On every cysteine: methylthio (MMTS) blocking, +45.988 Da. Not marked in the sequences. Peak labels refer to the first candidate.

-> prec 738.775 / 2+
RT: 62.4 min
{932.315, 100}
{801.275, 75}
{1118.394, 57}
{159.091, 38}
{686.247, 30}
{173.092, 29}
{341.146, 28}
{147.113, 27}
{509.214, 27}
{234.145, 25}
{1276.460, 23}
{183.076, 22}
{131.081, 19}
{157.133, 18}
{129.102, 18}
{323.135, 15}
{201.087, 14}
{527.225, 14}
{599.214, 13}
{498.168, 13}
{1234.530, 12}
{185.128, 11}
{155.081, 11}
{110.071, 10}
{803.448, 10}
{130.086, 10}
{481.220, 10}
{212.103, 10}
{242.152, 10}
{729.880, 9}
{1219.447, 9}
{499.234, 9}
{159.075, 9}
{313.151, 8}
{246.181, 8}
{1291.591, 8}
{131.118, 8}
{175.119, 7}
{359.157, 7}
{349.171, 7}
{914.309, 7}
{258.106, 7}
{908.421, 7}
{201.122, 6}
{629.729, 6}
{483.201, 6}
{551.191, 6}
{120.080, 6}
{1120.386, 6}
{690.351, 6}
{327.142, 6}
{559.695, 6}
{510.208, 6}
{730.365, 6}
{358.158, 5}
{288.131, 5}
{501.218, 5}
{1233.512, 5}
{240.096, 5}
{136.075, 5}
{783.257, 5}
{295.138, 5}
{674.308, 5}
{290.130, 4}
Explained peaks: 147.113 -> y1 +K, 234.145 -> y2 +S, 349.171 -> y3 +D, 498.168 -> y4 +C, 599.214 -> y5 +T, 686.247 -> y6 +S, 801.275 -> y7 +D, 932.315 -> y8 +M, 1118.394 -> y9 +W, 559.695 -> y9++, 1219.447 -> y10 +T, 1276.460 -> y11 +G, 201.087 -> b2 +EA, 258.106 -> b3 +G, 359.157 -> b4 +T, 129.102 -> y1-H2O, 130.086 -> y1-NH3, 783.257 -> y7-H2O, 914.309 -> y8-H2O, 551.191 -> y9-NH3++, 629.729 -> y11-H2O++, 183.076 -> b2-H2O, 240.096 -> b3-H2O, 341.146 -> b4-H2O, 527.225 -> b5-H2O, 173.092 -> a2, 131.081 -> int. GT-CO, 159.075 -> int. GT, 159.091 -> immonium W
Peptide: EAGTWMDSTCDSK
ID confidence: 0.99
Mods: only the fixed ones
Chemical formula: C58H89N15O24S3
Monoisotopic mass: 1475.5367 Da
Share of listed intensity explained: 68%
Bond coverage: 11 of 12
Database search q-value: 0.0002
Species: Rattus norvegicus
Order not fixed by the main ion series: E1-A2

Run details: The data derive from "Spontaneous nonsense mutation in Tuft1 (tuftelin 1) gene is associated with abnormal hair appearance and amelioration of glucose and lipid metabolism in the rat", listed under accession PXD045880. This one is from Rattus norvegicus. The study asks how a spontaneous nonsense mutation in the Tuft1 gene, found in the BXH6 recombinant inbred rat strain, affects glucose and lipid metabolism. Liver proteomes of four wild-type and four Tuft1 mutant BXH6 rats were compared by label-free DDA proteomics. The sample: strain: BXH6 recombinant inbred; material: liver; genotype: Tuft1 nonsense mutant. Protein digestion was performed with trypsin. Peptides were fragmented with HCD and the spectra were recorded on Orbitrap Exploris 480.